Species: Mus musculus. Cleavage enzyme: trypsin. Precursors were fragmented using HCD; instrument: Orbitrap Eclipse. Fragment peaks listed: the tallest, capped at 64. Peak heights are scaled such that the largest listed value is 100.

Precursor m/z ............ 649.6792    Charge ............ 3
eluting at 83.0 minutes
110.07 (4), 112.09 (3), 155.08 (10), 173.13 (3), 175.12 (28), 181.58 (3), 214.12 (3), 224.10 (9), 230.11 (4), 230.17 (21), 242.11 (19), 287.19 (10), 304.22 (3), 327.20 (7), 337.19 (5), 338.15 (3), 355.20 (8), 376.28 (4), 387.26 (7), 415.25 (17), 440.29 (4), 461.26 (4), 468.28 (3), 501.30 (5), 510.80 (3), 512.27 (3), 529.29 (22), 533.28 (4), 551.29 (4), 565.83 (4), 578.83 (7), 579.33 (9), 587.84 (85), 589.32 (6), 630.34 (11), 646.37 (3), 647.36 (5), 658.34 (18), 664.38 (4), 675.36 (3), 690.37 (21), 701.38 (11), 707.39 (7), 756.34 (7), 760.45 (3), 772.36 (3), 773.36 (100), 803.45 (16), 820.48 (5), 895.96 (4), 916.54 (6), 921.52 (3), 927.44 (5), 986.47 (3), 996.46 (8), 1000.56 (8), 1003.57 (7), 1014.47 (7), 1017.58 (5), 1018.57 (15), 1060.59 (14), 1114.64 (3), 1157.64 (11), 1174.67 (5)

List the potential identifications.
(+229.16)-GQNEDPGSLLTQFRR
Reliability: confident

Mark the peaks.
y1 175.12
y5 707.39
y6 820.48
y8^2 510.80
y10 1174.67
y10^2 587.84
b1 287.19
b2 415.25
b3 529.29
b4 658.34
b5 773.36
b7 927.44
b8 1014.47
y3-NH3 461.26
y4-NH3 589.32
y5-NH3 690.37
y6-NH3 803.45
y7-NH3 916.54
y8-NH3 1003.57
y9-NH3 1060.59
y10-NH3 1157.64
y10-H2O^2 578.83
y10-NH3^2 579.33
b3-NH3 512.27
b5-NH3 756.34
b8-H2O 996.46
a2 387.26
a3 501.30
a4 630.34
a8 986.47
int. PG 155.08
int. PGS-H2O 224.10
int. TQ 230.11
int. PGS 242.11
int. PGSL 355.20
int. PGSLL 468.28
int. TQFR 533.28
imm(R-NH3) 112.09
cleaved tag 230.17

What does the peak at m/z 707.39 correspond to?
Assignment for m/z 707.39: y5, i.e. the last 5 residues (TQFRR), charge 1+.